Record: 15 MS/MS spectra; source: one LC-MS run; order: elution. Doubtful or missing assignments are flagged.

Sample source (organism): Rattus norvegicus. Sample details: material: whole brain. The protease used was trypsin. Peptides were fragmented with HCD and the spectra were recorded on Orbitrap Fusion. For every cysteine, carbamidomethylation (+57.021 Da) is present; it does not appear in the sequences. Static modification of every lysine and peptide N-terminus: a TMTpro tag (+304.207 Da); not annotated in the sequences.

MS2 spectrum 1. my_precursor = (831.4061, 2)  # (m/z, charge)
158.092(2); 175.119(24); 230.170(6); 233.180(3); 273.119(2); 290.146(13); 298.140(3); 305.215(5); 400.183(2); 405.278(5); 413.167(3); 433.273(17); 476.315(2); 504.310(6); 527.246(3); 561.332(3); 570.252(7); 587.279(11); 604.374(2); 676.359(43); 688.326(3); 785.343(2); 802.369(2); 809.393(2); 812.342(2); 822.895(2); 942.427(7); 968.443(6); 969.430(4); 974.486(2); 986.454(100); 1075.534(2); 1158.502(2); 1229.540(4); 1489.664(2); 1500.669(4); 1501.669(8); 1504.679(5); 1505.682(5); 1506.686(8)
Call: QAGDPSNTPAEDR
Reliability: 99%
What each peak is: 158.09 (y1-17), 175.12 (y1), 273.12 (y2-17), 290.15 (y2), 298.14 (PAE internal), 305.22 (intact tag), 400.18 (PSNT internal), 405.28 (a1), 413.17 (PAED internal), 433.27 (b1), 476.32 (a2), 504.31 (b2), 561.33 (b3), 570.25 (y5-17), 587.28 (y5), 676.36 (b4), 688.33 (y6), 785.34 (y7-17), 802.37 (y7), 822.90 (prec-17^2+), 968.44 (y9-18), 969.43 (y9-17), 974.49 (b7), 986.45 (y9), 1075.53 (b8), 1158.50 (y11), 1229.54 (y12)

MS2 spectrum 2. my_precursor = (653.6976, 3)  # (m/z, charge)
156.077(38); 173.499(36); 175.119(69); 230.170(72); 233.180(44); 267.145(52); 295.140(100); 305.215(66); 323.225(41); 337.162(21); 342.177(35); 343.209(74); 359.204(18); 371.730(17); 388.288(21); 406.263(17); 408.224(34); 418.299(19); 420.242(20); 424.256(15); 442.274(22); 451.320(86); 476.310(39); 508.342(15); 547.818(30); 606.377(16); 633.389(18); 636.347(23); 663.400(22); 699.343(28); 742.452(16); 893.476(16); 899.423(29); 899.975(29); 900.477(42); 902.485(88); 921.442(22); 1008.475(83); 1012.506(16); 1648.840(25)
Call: KVDSPFSSGSPSR
Reliability: 80%
What each peak is: 175.12 (y1), 305.22 (intact tag), 342.18 (y3-17), 359.20 (y3), 476.31 (b3^2+), 921.44 (y9), 1008.48 (y10)

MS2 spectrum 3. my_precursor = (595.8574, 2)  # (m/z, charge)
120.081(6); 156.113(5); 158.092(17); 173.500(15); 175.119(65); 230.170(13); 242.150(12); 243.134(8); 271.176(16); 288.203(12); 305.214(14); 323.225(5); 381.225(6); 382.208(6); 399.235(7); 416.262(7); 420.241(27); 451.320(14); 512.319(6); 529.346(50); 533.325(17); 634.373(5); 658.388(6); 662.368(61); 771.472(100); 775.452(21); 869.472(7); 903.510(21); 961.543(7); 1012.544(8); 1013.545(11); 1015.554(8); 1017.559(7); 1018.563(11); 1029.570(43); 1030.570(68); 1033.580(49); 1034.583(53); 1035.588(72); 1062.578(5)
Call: DIELQIR
Reliability: 95%
What each peak is: 158.09 (y1-17), 175.12 (y1), 242.15 (LQ internal), 243.13 (IE internal), 271.18 (y2-17), 288.20 (y2), 305.21 (intact tag), 399.24 (y3-17), 416.26 (y3), 420.24 (b1), 512.32 (y4-17), 529.35 (y4), 533.33 (b2), 634.37 (a3), 658.39 (y5), 662.37 (b3), 771.47 (y6), 775.45 (b4), 903.51 (b5)

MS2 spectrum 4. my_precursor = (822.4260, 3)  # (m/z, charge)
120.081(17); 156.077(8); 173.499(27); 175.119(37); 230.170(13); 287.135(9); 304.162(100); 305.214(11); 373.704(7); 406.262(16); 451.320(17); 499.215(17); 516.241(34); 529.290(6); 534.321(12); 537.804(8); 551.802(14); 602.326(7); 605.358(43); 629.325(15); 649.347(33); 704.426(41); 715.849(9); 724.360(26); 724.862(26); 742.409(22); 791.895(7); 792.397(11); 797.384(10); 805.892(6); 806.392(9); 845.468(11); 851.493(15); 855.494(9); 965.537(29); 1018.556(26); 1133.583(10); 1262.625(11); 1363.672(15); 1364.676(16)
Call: TQAVFNHTEDYILLPDER
Reliability: 99%
What each peak is: 120.08 (imm(F)), 175.12 (y1), 287.14 (y2-17), 304.16 (y2), 305.21 (intact tag), 406.26 (b1), 499.22 (y4-17), 516.24 (y4), 534.32 (b2), 551.80 (b7^2+), 602.33 (b8^2+), 605.36 (b3), 629.33 (y5), 704.43 (b4), 715.85 (b10-17^2+), 724.36 (b10^2+), 724.86 (b10^2+ 13C), 742.41 (y6), 797.38 (b11-17^2+), 805.89 (b11^2+), 806.39 (b11^2+ 13C), 851.49 (b5), 855.49 (y7), 965.54 (b6), 1018.56 (y8), 1133.58 (y9), 1262.63 (y10), 1363.67 (y11), 1364.68 (y11 13C)

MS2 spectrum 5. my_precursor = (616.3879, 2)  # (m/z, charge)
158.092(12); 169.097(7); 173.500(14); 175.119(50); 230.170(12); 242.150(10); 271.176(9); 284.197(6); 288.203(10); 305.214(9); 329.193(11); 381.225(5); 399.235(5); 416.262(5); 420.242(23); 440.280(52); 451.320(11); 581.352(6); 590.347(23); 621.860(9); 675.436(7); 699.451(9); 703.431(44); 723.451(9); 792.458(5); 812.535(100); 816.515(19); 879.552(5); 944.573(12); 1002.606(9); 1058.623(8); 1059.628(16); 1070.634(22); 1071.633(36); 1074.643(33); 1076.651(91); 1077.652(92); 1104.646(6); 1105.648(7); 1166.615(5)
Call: DLGLLQLR
Reliability: 99%
What each peak is: 158.09 (y1-17), 175.12 (y1), 271.18 (y2-17), 284.20 (LGL internal), 288.20 (y2), 305.21 (intact tag), 399.24 (y3-17), 416.26 (y3), 420.24 (b1), 590.35 (b3), 675.44 (a4), 699.45 (y6), 703.43 (b4), 812.54 (y7), 816.52 (b5), 944.57 (b6)

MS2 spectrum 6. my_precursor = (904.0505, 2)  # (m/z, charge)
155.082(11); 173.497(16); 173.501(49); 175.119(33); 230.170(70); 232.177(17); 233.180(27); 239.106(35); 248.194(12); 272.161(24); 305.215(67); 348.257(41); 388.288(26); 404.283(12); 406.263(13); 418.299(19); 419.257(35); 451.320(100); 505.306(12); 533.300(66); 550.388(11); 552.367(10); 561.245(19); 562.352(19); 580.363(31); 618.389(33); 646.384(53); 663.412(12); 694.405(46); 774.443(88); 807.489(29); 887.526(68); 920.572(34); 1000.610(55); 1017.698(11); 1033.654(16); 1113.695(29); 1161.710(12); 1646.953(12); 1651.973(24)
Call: NNIQILLNEK
Reliability: 99%
What each peak is: 305.22 (intact tag), 419.26 (b1), 451.32 (y1), 505.31 (a2), 533.30 (b2), 562.35 (y2-18), 580.36 (y2), 618.39 (a3), 646.38 (b3), 694.41 (y3), 774.44 (b4), 807.49 (y4), 887.53 (b5), 920.57 (y5), 1000.61 (b6), 1033.65 (y6), 1113.70 (b7), 1161.71 (y7)

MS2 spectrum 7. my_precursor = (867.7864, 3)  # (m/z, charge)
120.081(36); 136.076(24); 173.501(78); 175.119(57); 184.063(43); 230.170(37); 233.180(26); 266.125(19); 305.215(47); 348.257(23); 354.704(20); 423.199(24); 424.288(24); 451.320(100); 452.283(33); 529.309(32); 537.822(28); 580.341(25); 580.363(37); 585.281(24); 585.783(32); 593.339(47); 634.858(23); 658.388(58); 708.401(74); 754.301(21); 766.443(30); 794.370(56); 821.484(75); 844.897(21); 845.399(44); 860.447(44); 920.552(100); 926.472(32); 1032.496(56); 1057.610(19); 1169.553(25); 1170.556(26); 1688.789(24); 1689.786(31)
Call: FQQLVHQM(+15.99)TELCWEK
Reliability: 99%
What each peak is: 120.08 (imm(F)), 266.13 (HQ internal), 305.22 (intact tag), 424.29 (a1), 451.32 (y1), 452.28 (b1), 529.31 (b6^2+), 580.34 (b2), 580.36 (y2), 593.34 (b7^2+), 708.40 (b3), 766.44 (y3), 821.48 (b4), 920.55 (b5), 926.47 (y4), 1057.61 (b6)

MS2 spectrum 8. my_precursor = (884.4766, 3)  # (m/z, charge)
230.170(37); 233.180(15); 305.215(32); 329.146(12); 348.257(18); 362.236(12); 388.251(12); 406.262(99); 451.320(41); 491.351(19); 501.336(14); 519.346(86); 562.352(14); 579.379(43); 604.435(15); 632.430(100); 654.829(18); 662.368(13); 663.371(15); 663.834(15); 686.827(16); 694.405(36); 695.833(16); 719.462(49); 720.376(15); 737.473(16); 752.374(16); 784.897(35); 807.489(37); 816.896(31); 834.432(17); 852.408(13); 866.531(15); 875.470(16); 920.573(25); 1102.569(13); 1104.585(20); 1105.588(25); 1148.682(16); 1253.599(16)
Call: M(+15.99)AEAESQVSHLEVILDQK
Reliability: 99%
What each peak is: 305.22 (intact tag), 451.32 (y1), 562.35 (y2-17), 579.38 (y2), 686.83 (b10-18^2+), 694.41 (y3), 695.83 (b10^2+), 752.37 (b11^2+), 807.49 (y4), 816.90 (b12^2+), 852.41 (b5), 920.57 (y5), 1102.57 (b8-64), 1148.68 (y7), 1253.60 (b9)

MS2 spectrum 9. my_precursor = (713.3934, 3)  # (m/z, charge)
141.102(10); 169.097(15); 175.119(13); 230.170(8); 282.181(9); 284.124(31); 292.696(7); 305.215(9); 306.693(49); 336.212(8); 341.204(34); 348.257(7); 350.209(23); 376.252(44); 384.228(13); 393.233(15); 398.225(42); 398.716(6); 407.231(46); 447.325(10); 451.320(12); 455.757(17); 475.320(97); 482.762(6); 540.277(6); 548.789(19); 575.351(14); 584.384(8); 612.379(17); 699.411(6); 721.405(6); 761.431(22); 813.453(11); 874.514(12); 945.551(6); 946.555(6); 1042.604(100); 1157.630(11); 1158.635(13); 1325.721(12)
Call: AVHSNPADPALWSLLSR
Reliability: 99%
What each peak is: 141.10 (PA-28 internal), 169.10 (PA internal), 175.12 (y1), 282.18 (PAL internal), 284.12 (PAD internal), 305.22 (intact tag), 306.69 (b3^2+), 341.20 (b4-18^2+), 348.26 (a1), 350.21 (b4^2+), 376.25 (b1), 398.23 (b5-18^2+), 398.72 (b5-17^2+), 407.23 (b5^2+), 447.33 (a2), 455.76 (b6^2+), 475.32 (b2), 482.76 (b7-17^2+), 540.28 (b8-17^2+), 548.79 (b8^2+), 575.35 (y5), 584.38 (a3), 612.38 (b3), 699.41 (b4), 761.43 (y6), 813.45 (b5), 874.51 (y7), 945.55 (y8), 946.56 (y8 13C), 1042.60 (y9), 1157.63 (y10), 1158.64 (y10 13C), 1325.72 (y12)

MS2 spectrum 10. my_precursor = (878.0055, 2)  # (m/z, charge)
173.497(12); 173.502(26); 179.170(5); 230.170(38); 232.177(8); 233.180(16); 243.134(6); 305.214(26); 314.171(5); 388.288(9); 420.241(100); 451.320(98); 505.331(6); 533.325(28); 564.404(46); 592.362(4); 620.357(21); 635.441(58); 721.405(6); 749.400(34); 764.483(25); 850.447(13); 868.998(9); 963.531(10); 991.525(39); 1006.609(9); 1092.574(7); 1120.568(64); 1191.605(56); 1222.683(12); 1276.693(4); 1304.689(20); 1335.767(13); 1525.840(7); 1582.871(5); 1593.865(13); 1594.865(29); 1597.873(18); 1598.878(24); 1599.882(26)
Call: DLSEELEALK
Reliability: 99%
What each peak is: 243.13 (EL internal), 305.21 (intact tag), 314.17 (LEA internal), 420.24 (b1), 451.32 (y1), 505.33 (a2), 533.33 (b2), 564.40 (y2), 592.36 (a3), 620.36 (b3), 635.44 (y3), 721.41 (a4), 749.40 (b4), 764.48 (y4), 869.00 (prec-18^2+), 963.53 (a6), 991.53 (b6), 1006.61 (y6), 1092.57 (a7), 1120.57 (b7), 1191.61 (b8), 1222.68 (y8), 1276.69 (a9), 1304.69 (b9), 1335.77 (y9)

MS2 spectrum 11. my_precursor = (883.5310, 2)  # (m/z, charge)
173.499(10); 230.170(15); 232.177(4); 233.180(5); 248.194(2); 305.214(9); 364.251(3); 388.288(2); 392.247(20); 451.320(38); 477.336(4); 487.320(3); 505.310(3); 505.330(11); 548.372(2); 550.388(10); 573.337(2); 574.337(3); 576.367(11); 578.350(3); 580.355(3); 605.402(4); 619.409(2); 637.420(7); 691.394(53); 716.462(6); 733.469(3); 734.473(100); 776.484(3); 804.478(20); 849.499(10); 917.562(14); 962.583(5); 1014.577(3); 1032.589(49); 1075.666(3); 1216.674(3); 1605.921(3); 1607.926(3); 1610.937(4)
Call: SLADILDPSVK
Reliability: 99%
What each peak is: 305.21 (intact tag), 364.25 (a1), 392.25 (b1), 451.32 (y1), 477.34 (a2), 487.32 (b2-18), 505.33 (b2), 548.37 (a3), 550.39 (y2), 576.37 (b3), 619.41 (y3-18), 637.42 (y3), 691.39 (b4), 716.46 (y4-18), 734.47 (y4), 776.48 (a5), 804.48 (b5), 849.50 (y5), 917.56 (b6), 962.58 (y6), 1014.58 (b7-18), 1032.59 (b7), 1075.67 (y7), 1216.67 (b9)

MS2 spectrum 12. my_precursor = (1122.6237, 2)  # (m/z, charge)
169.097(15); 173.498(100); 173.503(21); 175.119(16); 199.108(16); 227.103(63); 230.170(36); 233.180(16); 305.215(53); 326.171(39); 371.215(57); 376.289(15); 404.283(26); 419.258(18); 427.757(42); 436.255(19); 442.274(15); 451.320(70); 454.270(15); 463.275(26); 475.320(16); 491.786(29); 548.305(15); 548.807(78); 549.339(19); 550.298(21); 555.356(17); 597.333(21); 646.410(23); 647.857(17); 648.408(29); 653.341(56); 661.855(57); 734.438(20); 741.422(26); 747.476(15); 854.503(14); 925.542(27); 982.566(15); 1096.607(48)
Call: GTSALSALLEMEASQK
Reliability: 60%
What each peak is: 305.22 (intact tag), 451.32 (y1), 463.28 (b2), 648.41 (y3-18), 734.44 (b5)

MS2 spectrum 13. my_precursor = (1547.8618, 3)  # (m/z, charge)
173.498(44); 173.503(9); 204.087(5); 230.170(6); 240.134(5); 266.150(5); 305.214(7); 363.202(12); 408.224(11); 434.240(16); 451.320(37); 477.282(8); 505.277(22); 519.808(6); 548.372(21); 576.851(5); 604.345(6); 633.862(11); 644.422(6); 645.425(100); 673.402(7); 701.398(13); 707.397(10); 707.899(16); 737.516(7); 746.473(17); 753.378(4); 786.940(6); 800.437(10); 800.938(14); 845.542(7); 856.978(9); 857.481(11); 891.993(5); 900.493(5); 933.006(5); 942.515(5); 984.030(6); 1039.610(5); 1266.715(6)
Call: KGEDLDFWLSTTPPPAAAPVPAPSTEGLAASIVTPPK
Reliability: 90%
What each peak is: 240.13 (PAA internal), 266.15 (PPA internal), 305.21 (intact tag), 363.20 (PPPA internal), 408.22 (PPAAA internal), 434.24 (PPPAA internal), 451.32 (y1), 505.28 (PPPAAA internal), 519.81 (b4^2+), 548.37 (y2), 633.86 (b6^2+), 645.43 (y3), 707.40 (b7^2+), 707.90 (b7^2+ 13C), 737.52 (b1), 746.47 (y4), 800.44 (b8^2+), 800.94 (b8^2+ 13C), 845.54 (y5), 856.98 (b9^2+), 857.48 (b9^2+ 13C), 900.49 (b10^2+), 1266.72 (b6)

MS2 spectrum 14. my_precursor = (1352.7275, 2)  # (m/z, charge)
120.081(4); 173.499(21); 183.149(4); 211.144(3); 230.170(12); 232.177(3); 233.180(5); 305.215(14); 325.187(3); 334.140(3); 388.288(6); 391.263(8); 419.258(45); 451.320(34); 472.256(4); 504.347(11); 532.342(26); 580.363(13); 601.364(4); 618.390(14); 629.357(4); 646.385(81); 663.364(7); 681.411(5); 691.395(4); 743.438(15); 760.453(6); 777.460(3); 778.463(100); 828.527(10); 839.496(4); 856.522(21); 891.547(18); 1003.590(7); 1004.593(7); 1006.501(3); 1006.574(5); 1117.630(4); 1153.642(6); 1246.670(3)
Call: NLNPIFNESFAFDIPTEK
Reliability: 99%
What each peak is: 120.08 (imm(F)), 183.15 (PI-28 internal), 211.14 (PI internal), 305.22 (intact tag), 325.19 (LNP internal), 334.14 (AFD internal), 391.26 (a1), 419.26 (b1), 451.32 (y1), 472.26 (NPIF internal), 504.35 (a2), 532.34 (b2), 580.36 (y2), 618.39 (a3), 629.36 (b3-17), 646.39 (b3), 681.41 (y3), 743.44 (b4), 760.45 (y4-18), 778.46 (y4), 828.53 (a5), 839.50 (b5-17), 856.52 (b5), 891.55 (y5), 1003.59 (b6), 1004.59 (b6 13C), 1006.57 (y6), 1117.63 (b7), 1153.64 (y7), 1246.67 (b8)

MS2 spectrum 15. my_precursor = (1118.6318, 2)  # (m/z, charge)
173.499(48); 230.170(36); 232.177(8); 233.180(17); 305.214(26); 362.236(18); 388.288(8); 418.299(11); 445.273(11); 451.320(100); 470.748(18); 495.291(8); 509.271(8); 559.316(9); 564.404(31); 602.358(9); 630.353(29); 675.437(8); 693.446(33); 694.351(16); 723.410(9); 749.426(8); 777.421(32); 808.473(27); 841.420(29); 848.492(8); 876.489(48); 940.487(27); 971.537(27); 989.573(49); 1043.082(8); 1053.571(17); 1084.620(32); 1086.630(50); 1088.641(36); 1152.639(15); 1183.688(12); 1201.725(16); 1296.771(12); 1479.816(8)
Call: GM(+15.99)GGAFVLVLYDEIK
Reliability: 99%
What each peak is: 305.21 (intact tag), 362.24 (b1), 445.27 (b2-64), 451.32 (y1), 509.27 (b2), 559.32 (b4-64), 564.40 (y2), 630.35 (b5-64), 675.44 (y3-18), 693.45 (y3), 694.35 (b5), 777.42 (b6-64), 808.47 (y4), 841.42 (b6), 876.49 (b7-64), 940.49 (b7), 971.54 (y5), 989.57 (b8-64), 1053.57 (b8), 1084.62 (y6), 1086.63 (prec-64^2+), 1088.64 (b9-64), 1152.64 (b9), 1183.69 (y7), 1201.73 (b10-64), 1296.77 (y8), 1479.82 (b12-64)